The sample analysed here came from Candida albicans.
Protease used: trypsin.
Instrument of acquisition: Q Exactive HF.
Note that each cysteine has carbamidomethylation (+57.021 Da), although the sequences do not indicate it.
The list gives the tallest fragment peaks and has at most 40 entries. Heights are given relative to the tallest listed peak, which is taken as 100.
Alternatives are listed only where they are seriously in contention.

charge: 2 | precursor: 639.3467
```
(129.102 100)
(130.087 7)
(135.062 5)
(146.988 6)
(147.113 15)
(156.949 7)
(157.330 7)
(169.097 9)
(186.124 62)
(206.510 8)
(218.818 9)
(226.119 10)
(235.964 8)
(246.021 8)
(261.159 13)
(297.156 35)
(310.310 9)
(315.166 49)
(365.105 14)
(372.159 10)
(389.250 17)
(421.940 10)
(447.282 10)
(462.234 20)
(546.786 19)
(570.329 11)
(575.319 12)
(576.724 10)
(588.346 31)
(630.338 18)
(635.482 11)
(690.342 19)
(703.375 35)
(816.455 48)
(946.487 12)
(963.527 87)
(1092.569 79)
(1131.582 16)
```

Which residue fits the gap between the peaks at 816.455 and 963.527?
The interval measures 147.072 and matches phenylalanine (F), residue mass 147.068.

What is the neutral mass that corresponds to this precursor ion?
1276.679 Da, calculated as (m/z − 1.00728) × 2.

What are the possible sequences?
GKEFIDQANKK, probability 99%

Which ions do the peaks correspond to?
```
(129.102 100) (y(1)-H2O)
(130.087 7) (y(1)-NH3)
(135.062 5) (?)
(146.988 6) (?)
(147.113 15) (y(1))
(156.949 7) (?)
(157.330 7) (?)
(169.097 9) (b(2)-NH3)
(186.124 62) (b(2))
(206.510 8) (?)
(218.818 9) (?)
(226.119 10) (?)
(235.964 8) (?)
(246.021 8) (?)
(261.159 13) (int. FI)
(297.156 35) (b(3)-H2O)
(310.310 9) (?)
(315.166 49) (b(3))
(365.105 14) (?)
(372.159 10) (?)
(389.250 17) (y(3))
(421.940 10) (?)
(447.282 10) (?)
(462.234 20) (b(4))
(546.786 19) (y(9) 2+)
(570.329 11) (?)
(575.319 12) (b(5))
(576.724 10) (?)
(588.346 31) (y(5))
(630.338 18) (precursor-H2O 2+)
(635.482 11) (?)
(690.342 19) (b(6))
(703.375 35) (y(6))
(816.455 48) (y(7))
(946.487 12) (?)
(963.527 87) (y(8))
(1092.569 79) (y(9))
(1131.582 16) (b(10))
```